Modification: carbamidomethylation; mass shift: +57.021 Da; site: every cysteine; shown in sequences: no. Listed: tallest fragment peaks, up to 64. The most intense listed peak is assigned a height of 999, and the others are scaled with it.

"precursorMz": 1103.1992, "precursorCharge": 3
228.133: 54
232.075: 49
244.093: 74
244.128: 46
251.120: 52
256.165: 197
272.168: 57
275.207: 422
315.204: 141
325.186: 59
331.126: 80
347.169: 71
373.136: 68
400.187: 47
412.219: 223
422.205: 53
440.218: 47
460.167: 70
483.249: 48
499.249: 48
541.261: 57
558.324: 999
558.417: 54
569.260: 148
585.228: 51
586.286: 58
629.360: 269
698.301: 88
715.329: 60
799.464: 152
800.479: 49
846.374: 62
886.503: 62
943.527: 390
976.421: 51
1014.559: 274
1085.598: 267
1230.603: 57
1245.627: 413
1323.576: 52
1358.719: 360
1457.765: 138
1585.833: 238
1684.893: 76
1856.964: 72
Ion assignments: 228.133 is VGA internal, 232.075 is CA internal, 244.093 is NE internal, 244.128 is DK internal, 256.165 is b(3), 275.207 is y(2), 325.186 is b(4)-18, 331.126 is SNE internal, 373.136 is NEE internal, 412.219 is PADK internal, 440.218 is b(5)-17, 460.167 is SNEE internal, 558.324 is y(5), 569.260 is b(6)-17, 586.286 is b(6), 629.360 is y(6), 698.301 is b(7)-17, 715.329 is b(7), 799.464 is y(8), 846.374 is b(8), 886.503 is y(9), 943.527 is y(10), 976.421 is b(9)-17, 1014.559 is y(11), 1085.598 is y(12), 1245.627 is y(13), 1323.576 is b(12), 1358.719 is y(14), 1457.765 is y(15), 1585.833 is y(17), 1684.893 is y(18), 1856.964 is y(20)
Candidates:
- AALSNEEMFAQMQGDVGAVICAAGSGLAPADKK, probability 0.99
Formula: C139H227N39O48S3 | Calculated mass: 3306.5683 Da | Share of listed intensity explained: 88% | Cleavages seen: 19 of 32 | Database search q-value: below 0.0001 | Measured neutral mass: 3306.576 Da | Order not shown by the fragments: A1-L3, S4-E6, F9-M12, G14-D15, G17-A18, G26-L27, P29-D31

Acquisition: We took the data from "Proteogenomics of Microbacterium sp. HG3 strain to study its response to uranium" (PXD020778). Sample: Microbacterium sp. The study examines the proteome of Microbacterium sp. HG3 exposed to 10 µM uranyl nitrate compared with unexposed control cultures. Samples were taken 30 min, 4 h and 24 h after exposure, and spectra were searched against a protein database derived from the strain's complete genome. Sample details: strain: HG3. Proteins were subjected to digestion with trypsin. The spectra were recorded on Q Exactive HF.